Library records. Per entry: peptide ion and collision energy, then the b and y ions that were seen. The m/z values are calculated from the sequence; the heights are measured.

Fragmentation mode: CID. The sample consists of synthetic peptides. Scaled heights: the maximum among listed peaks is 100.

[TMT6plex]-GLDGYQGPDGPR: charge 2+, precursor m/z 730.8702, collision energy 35
287.192, 4 <b(1)+>; 329.193, 77 <y(3)+>; 400.276, 6 <b(2)+>
515.303, 75 <b(3)+>; 541.273, 2 <y(5)+>; 572.324, 4 <b(4)+>
598.294, 6 <y(6)+>; 735.387, 4 <b(5)+>; 863.446, 15 <b(6)+>
889.416, 2 <y(8)+>; 920.468, 9 <b(7)+>; 946.438, 61 <y(9)+>
1061.465, 5 <y(10)+>; 1132.547, 100 <b(9)+>; 1174.549, 1 <y(11)+>
1189.569, 3 <b(10)+>; 1286.621, 2 <b(11)+>

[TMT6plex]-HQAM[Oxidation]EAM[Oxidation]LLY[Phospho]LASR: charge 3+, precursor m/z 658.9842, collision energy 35
248.147, 6 <b(2)++>; 262.151, 17 <y(2)+>; 283.666, 4 <b(3)++>
333.188, 7 <y(3)+>; 345.155, 7 <y(5)++>; 357.184, 12 <b(4)++>
367.229, 8 <b(1)+>; 401.697, 6 <y(6)++>; 421.705, 27 <b(5)++>
446.272, 18 <y(4)+>; 457.224, 86 <b(6)++>; 458.239, 20 <y(7)++>
495.288, 10 <b(2)+>; 530.741, 100 <b(7)++>; 531.756, 71 <y(8)++>
566.325, 17 <b(3)+>; 567.275, 16 <y(9)++>; 587.283, 89 <b(8)++>
631.796, 62 <y(10)++>; 643.825, 39 <b(9)++>; 689.302, 63 <y(5)+>
705.314, 10 <y(11)++>; 713.360, 10 <b(4)+>; 740.832, 5 <y(12)++>
765.340, 40 <b(10)++>; 802.386, 59 <y(6)+>; 804.862, 10 <y(13)++>
821.882, 31 <b(11)++>; 842.403, 10 <b(5)+>; 857.401, 28 <b(12)++>
900.917, 20 <b(13)++>; 913.440, 15 <b(6)+>; 915.470, 50 <y(7)+>
1060.475, 9 <b(7)+>; 1062.505, 20 <y(8)+>; 1133.542, 3 <y(9)+>
1173.559, 3 <b(8)+>; 1262.585, 1 <y(10)+>

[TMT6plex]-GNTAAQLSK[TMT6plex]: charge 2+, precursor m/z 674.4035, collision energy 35
287.192, 17 <b(1)+>; 352.729, 1 <y(4)++>; 376.276, 66 <y(1)+>
388.247, 3 <y(5)++>; 401.235, 19 <b(2)+>; 423.766, 3 <y(6)++>
463.308, 98 <y(2)+>; 474.290, 31 <y(7)++>; 502.282, 43 <b(3)+>
531.311, 4 <y(8)++>; 573.319, 80 <b(4)+>; 576.392, 80 <y(3)+>
644.357, 80 <b(5)+>; 704.450, 56 <y(4)+>; 772.415, 100 <b(6)+>
775.488, 91 <y(5)+>; 846.525, 79 <y(6)+>; 885.499, 69 <b(7)+>
947.572, 32 <y(7)+>; 972.531, 42 <b(8)+>; 1061.615, 32 <y(8)+>

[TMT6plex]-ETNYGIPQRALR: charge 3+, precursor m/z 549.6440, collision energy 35
175.119, 14 <y(1)+>; 258.174, 1 <y(4)++>; 288.203, 2 <y(2)+>
359.213, 14 <b(1)+>; 370.730, 19 <y(6)++>; 427.272, 3 <y(7)++>
455.783, 3 <y(8)++>; 460.260, 2 <b(2)+>; 515.341, 2 <y(4)+>
537.314, 8 <y(9)++>; 574.303, 36 <b(3)+>; 594.336, 4 <y(10)++>
644.846, 46 <b(9)++>; 680.365, 45 <b(10)++>; 737.367, 100 <b(4)+>
740.453, 20 <y(6)+>; 794.388, 65 <b(5)+>; 907.472, 29 <b(6)+>

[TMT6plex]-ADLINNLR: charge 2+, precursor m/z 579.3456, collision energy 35
175.119, 8 <y(1)+>; 288.203, 5 <y(2)+>; 301.207, 14 <b(1)+>
402.246, 4 <y(3)+>; 416.234, 100 <b(2)+>; 516.289, 8 <y(4)+>
529.318, 36 <b(3)+>; 629.373, 10 <y(5)+>; 642.402, 39 <b(4)+>
742.457, 94 <y(6)+>; 756.445, 24 <b(5)+>; 857.484, 18 <y(7)+>
870.488, 35 <b(6)+>; 983.572, 19 <b(7)+>

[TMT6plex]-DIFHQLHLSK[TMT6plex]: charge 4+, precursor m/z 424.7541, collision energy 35
232.158, 1 <y(2)++>; 288.700, 10 <y(3)++>; 345.197, 22 <b(1)+>
357.229, 9 <y(4)++>; 364.556, 48 <y(7)+++>; 371.708, 11 <b(4)++>
374.208, 23 <b(7)+++>; 376.276, 24 <y(1)+>; 411.903, 12 <b(8)+++>
413.771, 16 <y(5)++>; 435.737, 20 <b(5)++>; 440.914, 28 <b(9)+++>
451.273, 25 <y(9)+++>; 458.281, 15 <b(2)+>; 463.308, 71 <y(2)+>
477.800, 13 <y(6)++>; 492.279, 20 <b(6)++>; 546.330, 57 <y(7)++>
560.809, 100 <b(7)++>; 576.392, 11 <y(3)+>; 605.350, 18 <b(3)+>
619.864, 1 <y(8)++>; 713.451, 1 <y(4)+>; 742.409, 2 <b(4)+>
870.467, 1 <b(5)+>; 983.551, 4 <b(6)+>

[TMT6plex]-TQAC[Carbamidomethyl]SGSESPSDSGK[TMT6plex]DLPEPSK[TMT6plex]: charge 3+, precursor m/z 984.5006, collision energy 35
331.218, 2 <b(1)+>; 376.276, 9 <y(1)+>; 459.276, 5 <b(2)+>
463.308, 3 <y(2)+>; 530.314, 6 <b(3)+>; 560.361, 54 <y(3)+>
686.416, 4 <y(8)++>; 689.403, 3 <y(4)+>; 690.344, 8 <b(4)+>
714.927, 6 <y(9)++>; 758.443, 100 <y(10)++>; 777.376, 5 <b(5)+>
786.456, 48 <y(5)+>; 815.956, 5 <y(11)++>; 834.398, 3 <b(6)+>
859.472, 2 <y(12)++>; 899.540, 59 <y(6)+>; 907.999, 16 <y(13)++>
921.430, 7 <b(7)+>; 951.515, 36 <y(14)++>; 969.467, 9 <b(15)++>
1014.567, 7 <y(7)+>; 1016.036, 4 <y(15)++>; 1026.981, 100 <b(16)++>
1050.472, 20 <b(8)+>; 1059.552, 4 <y(16)++>; 1083.523, 36 <b(17)++>
1088.063, 4 <y(17)++>; 1132.049, 13 <b(18)++>; 1137.504, 17 <b(9)+>
1196.571, 63 <b(19)++>; 1211.594, 10 <y(19)++>; 1245.097, 2 <b(20)++>
1247.113, 11 <y(20)++>; 1288.613, 5 <b(21)++>; 1311.142, 5 <y(21)++>
1321.589, 3 <b(11)+>; 1371.825, 2 <y(8)+>; 1428.846, 1 <y(9)+>
1436.616, 54 <b(12)+>; 1515.878, 4 <y(10)+>; 1523.648, 4 <b(13)+>
1580.670, 1 <b(14)+>; 1814.990, 1 <y(13)+>

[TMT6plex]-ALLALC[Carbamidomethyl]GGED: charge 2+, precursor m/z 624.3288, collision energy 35
263.087, 4 <y(2)+>; 301.207, 4 <b(1)+>; 320.109, 4 <y(3)+>
377.130, 21 <y(4)+>; 414.291, 9 <b(2)+>; 527.375, 38 <b(3)+>
537.161, 56 <y(5)+>; 598.413, 59 <b(4)+>; 650.245, 40 <y(6)+>
711.497, 100 <b(5)+>; 721.282, 26 <y(7)+>; 834.366, 7 <y(8)+>
871.527, 75 <b(6)+>; 928.549, 19 <b(7)+>; 947.450, 2 <y(9)+>
985.570, 16 <b(8)+>

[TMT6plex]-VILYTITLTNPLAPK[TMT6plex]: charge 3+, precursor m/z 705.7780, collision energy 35
376.276, 8 <y(1)+>; 377.755, 17 <y(5)++>; 434.776, 3 <y(6)++>
473.328, 100 <y(2)+>; 485.300, 3 <y(7)++>; 541.842, 2 <y(8)++>
544.366, 15 <y(3)+>; 555.407, 3 <b(3)+>; 592.366, 3 <y(9)++>
648.908, 2 <y(10)++>; 657.450, 8 <y(4)+>; 699.432, 1 <y(11)++>
718.470, 2 <b(4)+>; 754.502, 43 <y(5)+>; 868.545, 8 <y(6)+>
932.602, 7 <b(6)+>; 969.593, 5 <y(7)+>; 1033.650, 3 <b(7)+>
1146.734, 2 <b(8)+>; 1247.781, 3 <b(9)+>; 1361.824, 7 <b(10)+>

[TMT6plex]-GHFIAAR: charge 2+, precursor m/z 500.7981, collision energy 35
175.119, 41 <y(1)+>; 215.642, 1 <y(4)++>; 246.156, 7 <y(2)+>
287.192, 19 <b(1)+>; 289.176, 2 <y(5)++>; 317.193, 11 <y(3)+>
342.705, 68 <b(4)++>; 357.706, 6 <y(6)++>; 378.224, 100 <b(5)++>
413.742, 23 <b(6)++>; 424.251, 55 <b(2)+>; 430.277, 23 <y(4)+>
571.319, 51 <b(3)+>; 577.346, 40 <y(5)+>; 684.403, 52 <b(4)+>
714.405, 22 <y(6)+>; 755.440, 62 <b(5)+>; 826.477, 70 <b(6)+>

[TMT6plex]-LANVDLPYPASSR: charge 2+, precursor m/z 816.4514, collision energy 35
343.254, 9 <b(1)+>; 414.291, 7 <b(2)+>; 517.273, 8 <y(5)+>
528.334, 10 <b(3)+>; 627.403, 9 <b(4)+>; 645.328, 1 <y(12)++>
680.336, 2 <y(6)+>; 742.430, 100 <b(5)+>; 777.389, 20 <y(7)+>
855.514, 18 <b(6)+>; 890.473, 92 <y(8)+>; 952.567, 2 <b(7)+>
1005.500, 11 <y(9)+>; 1104.568, 5 <y(10)+>; 1115.630, 13 <b(8)+>
1218.611, 8 <y(11)+>; 1283.720, 1 <b(10)+>; 1289.648, 13 <y(12)+>
1457.784, 2 <b(12)+>

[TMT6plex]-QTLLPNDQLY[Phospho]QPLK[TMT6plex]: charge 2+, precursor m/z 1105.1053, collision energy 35
358.229, 9 <b(1)+>; 376.276, 35 <y(1)+>; 459.276, 18 <b(2)+>
489.360, 6 <y(2)+>; 572.361, 43 <b(3)+>; 586.413, 36 <y(3)+>
657.339, 7 <y(8)++>; 685.445, 94 <b(4)+>; 714.471, 9 <y(4)+>
762.887, 2 <y(10)++>; 782.497, 5 <b(5)+>; 819.429, 5 <y(11)++>
896.540, 9 <b(6)+>; 926.495, 4 <y(13)++>; 957.501, 13 <y(5)+>
1011.567, 64 <b(7)+>; 1070.585, 14 <y(6)+>; 1139.626, 6 <b(8)+>
1198.643, 5 <y(7)+>; 1252.710, 10 <b(9)+>; 1313.670, 9 <y(8)+>
1427.713, 14 <y(9)+>; 1495.740, 9 <b(10)+>; 1524.766, 100 <y(10)+>
1623.798, 19 <b(11)+>; 1637.850, 15 <y(11)+>; 1720.851, 2 <b(12)+>
1750.934, 5 <y(12)+>; 1833.935, 16 <b(13)+>; 1851.982, 6 <y(13)+>

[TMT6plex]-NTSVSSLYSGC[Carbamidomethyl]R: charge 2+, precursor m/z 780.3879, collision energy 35
335.150, 4 <y(2)+>; 344.213, 47 <b(1)+>; 392.171, 8 <y(3)+>
445.261, 36 <b(2)+>; 479.203, 24 <y(4)+>; 514.745, 4 <y(9)++>
532.293, 58 <b(3)+>; 608.785, 1 <y(11)++>; 631.361, 53 <b(4)+>
642.266, 39 <y(5)+>; 718.393, 36 <b(5)+>; 755.350, 24 <y(6)+>
805.425, 36 <b(6)+>; 842.383, 28 <y(7)+>; 918.509, 60 <b(7)+>
929.415, 100 <y(8)+>; 1028.483, 44 <y(9)+>; 1081.573, 72 <b(8)+>
1115.515, 73 <y(10)+>; 1168.605, 28 <b(9)+>; 1216.563, 70 <y(11)+>
1225.626, 7 <b(10)+>; 1385.657, 24 <b(11)+>

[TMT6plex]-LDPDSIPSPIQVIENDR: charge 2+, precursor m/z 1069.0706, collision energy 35
343.254, 9 <b(1)+>; 404.189, 3 <y(3)+>; 458.281, 100 <b(2)+>
533.231, 4 <y(4)+>; 555.334, 1 <b(3)+>; 646.315, 2 <y(5)+>
670.361, 49 <b(4)+>; 745.384, 5 <y(6)+>; 757.393, 17 <b(5)+>
840.434, 47 <y(15)++>; 870.477, 27 <b(6)+>; 873.442, 2 <y(7)+>
967.530, 1 <b(7)+>; 986.527, 3 <y(8)+>; 1054.562, 5 <b(8)+>
1083.579, 7 <y(9)+>; 1170.611, 3 <y(10)+>; 1264.699, 3 <b(10)+>
1267.664, 75 <y(11)+>; 1380.748, 5 <y(12)+>; 1392.757, 2 <b(11)+>
1467.780, 48 <y(13)+>; 1491.826, 3 <b(12)+>; 1582.807, 1 <y(14)+>
1604.910, 5 <b(13)+>; 1679.860, 78 <y(15)+>; 1733.952, 3 <b(14)+>
1794.887, 9 <y(16)+>; 1963.022, 8 <b(16)+>